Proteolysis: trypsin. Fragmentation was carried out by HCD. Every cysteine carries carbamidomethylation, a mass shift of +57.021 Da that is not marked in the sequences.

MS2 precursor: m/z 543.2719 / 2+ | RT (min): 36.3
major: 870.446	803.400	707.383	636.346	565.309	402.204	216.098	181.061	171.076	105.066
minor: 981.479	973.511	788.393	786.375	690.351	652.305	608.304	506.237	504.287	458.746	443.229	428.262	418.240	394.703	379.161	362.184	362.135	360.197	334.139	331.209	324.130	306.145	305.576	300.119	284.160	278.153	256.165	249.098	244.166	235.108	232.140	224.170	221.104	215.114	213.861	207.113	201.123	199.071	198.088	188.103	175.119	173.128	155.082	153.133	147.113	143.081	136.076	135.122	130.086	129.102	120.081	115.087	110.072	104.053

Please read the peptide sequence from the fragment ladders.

The precursor, m/z 543.2719 with charge state 2+, has neutral mass 1084.529 Da.

Here is the y series, read from the C-terminus and starting from water plus a proton (19.018):
y1 175.119: +156.101 = R
y2 232.140: +57.021 = G
y3 331.209: +99.069 = V
y4 418.240: +87.031 = S
y5 565.309: +147.069 = F
y6 636.346: +71.037 = A
y7 707.383: +71.037 = A
y8 870.446: +163.063 = Y
End of the y ladder to MH+: 215.09 = a gap consistent with N + T, or Q + S

Beginning at a proton (1.007), read the b ions from the N-terminus:
b2 216.098: +215.091 = a gap consistent with N + T, or Q + S
b3 379.161: +163.063 = Y

That gives [215.091 Da]YAAFSVGR; these steps do not settle the rest.

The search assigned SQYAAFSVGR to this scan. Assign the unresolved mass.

SQ weighs 215.091, for the gap of 215.091.
Total: 1084.530 Da calculated, 1084.529 Da from the precursor.

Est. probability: 0.99
Assignments: 175.12 y_1 +R; 232.14 y_2 +G; 331.21 y_3 +V; 418.24 y_4 +S; 565.31 y_5 +F; 636.35 y_6 +A; 707.38 y_7 +A; 870.45 y_8 +Y; 216.10 b_2 +SQ; 379.16 b_3 +Y; 215.11 y_2-NH3; 690.35 y_7-NH3; 981.48 y_9-NH3; 198.09 b_2-H2O; 199.07 b_2-NH3; 362.14 b_3-NH3; 188.10 a_2; 115.09 internal-AA-CO; 143.08 internal-AA; 207.11 internal-YA-CO; 235.11 internal-YA; 306.15 internal-YAA; 120.08 imm(F); 136.08 imm(Y)